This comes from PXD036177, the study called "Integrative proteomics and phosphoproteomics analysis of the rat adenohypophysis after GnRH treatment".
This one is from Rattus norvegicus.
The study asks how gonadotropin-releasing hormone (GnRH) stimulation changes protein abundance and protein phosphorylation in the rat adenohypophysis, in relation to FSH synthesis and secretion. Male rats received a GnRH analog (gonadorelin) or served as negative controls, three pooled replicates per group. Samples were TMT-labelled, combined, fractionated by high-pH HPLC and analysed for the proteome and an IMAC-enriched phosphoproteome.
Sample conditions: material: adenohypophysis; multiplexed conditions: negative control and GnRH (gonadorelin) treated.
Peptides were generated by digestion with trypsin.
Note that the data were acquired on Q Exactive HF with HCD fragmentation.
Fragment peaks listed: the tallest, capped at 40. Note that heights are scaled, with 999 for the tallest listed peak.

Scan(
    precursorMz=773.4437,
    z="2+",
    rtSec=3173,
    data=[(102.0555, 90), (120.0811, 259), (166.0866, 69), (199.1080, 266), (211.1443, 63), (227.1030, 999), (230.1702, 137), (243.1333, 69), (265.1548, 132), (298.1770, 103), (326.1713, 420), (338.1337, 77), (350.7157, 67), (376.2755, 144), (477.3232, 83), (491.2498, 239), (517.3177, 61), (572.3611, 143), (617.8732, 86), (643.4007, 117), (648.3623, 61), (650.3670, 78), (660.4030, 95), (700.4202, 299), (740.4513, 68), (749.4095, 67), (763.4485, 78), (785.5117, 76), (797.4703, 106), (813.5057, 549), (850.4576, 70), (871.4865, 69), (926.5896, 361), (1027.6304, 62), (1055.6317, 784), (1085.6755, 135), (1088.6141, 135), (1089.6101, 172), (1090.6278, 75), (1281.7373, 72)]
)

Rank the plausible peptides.
(+229.16)-TLQAGLLEPEVF [firm, 99%]

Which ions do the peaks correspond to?
- 166.0866: y1+ +F
- 265.1548: y2+ +V
- 491.2498: y4+ +PE
- 572.3611: b3+ +(+229.16)-TLQ
- 643.4007: b4+ +A
- 700.4202: b5+ +G
- 813.5057: b6+ +L
- 926.5896: b7+ +L
- 1055.6317: b8+ +E
- 1281.7373: b10+ +PE
- 785.5117: a6+
- 1027.6304: a8+
- 199.1080: EP-CO internal
- 227.1030: EP internal
- 243.1333: LE internal
- 326.1713: PEV internal
- 102.0555: imm. E
- 120.0811: imm. F
- 230.1702: intact tag

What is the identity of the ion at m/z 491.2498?
The peak at m/z 491.2498 belongs to y4+, i.e. the last 4 residues (PEVF), charge 1+.

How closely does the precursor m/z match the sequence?
We calculate m/z 773.4399, so the error is +4.9 ppm.